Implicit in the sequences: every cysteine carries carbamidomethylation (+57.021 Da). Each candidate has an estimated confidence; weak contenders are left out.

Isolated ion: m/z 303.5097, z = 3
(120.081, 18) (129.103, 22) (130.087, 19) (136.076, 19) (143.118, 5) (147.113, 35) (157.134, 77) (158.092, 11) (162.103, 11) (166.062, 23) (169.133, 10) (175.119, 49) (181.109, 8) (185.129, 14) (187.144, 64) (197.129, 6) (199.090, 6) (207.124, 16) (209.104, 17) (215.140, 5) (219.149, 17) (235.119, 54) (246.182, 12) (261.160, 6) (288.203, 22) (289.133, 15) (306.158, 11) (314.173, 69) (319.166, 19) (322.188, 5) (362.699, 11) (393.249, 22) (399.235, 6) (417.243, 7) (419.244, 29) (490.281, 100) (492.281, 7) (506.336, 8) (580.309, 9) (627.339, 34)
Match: ALPHAIMR
Certainty: near certain, 99%
Formula: C40H69N13O9S
Calculated mass: 907.5062 Da
Mass error: +1.2 ppm
Matched intensity: 58%
Backbone bonds with an ion: 6 of 7
Neutral mass: 907.507 Da
Termini: one end was not made by the enzyme
Order not shown by the fragments: A1-L2
What each peak is:
175.12  y1
306.16  y2
627.34  y5
314.17  y5++
362.70  y6++
185.13  b2
419.24  b4
490.28  b5
158.09  y1-NH3
289.13  y2-NH3
157.13  a2
181.11  int HA-CO
207.12  int PH-CO
209.10  int HA
235.12  int PH
322.19  int HAI

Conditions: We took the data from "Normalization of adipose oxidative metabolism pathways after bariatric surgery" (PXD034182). Species of origin: Homo sapiens. Conditions of this sample: material: subcutaneous abdominal adipose tissue; clinical group: morbid obesity; time: baseline (at surgery). The peptides come from proteins digested with trypsin. Fragmentation by HCD; spectra measured on Q Exactive HF.